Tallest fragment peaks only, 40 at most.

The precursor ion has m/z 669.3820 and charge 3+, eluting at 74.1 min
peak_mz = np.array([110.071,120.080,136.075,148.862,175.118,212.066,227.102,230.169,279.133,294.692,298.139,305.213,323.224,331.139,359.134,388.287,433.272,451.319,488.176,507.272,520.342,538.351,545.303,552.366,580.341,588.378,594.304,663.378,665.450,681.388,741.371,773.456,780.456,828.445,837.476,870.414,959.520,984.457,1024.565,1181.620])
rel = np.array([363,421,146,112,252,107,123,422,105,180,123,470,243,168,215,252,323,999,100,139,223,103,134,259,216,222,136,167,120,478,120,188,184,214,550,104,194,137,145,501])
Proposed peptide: (tmtpro)-QFTVGPLGEGGAHK(tmtpro) 0.99
Modifications: a TMTpro tag on the N-terminus and a TMTpro tag on K14
Share of listed intensity explained: 51%
Bonds covered: 9 of 13
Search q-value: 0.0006
Peaks accounted for: imm(H) 110.071 | imm(F) 120.080 | y2^2 294.692 | intact tag 305.213 | b1 433.272 | y1 451.319 | b2 580.341 | y2 588.378 | y11^2 663.378 | b3 681.388 | y5 773.456 | b4 780.456 | b5 837.476 | y7 959.520

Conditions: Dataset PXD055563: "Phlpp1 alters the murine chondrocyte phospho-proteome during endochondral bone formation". Sample origin: Mus musculus. The study asks whether the phosphatases Phlpp1 and Phlpp2 regulate endochondral ossification and how their loss changes chondrocyte signaling. Chondrocytes from wild type, Phlpp1-/-, Phlpp2-/- and Phlpp1/2 double knockout mice were profiled by TMTpro-multiplexed total and phospho-proteomics, alongside transcriptomics. Sample conditions: material: chondrocytes; extract: total protein (unenriched); fraction: 12. The protease used was trypsin. The instrument in this experiment was Orbitrap Fusion Lumos.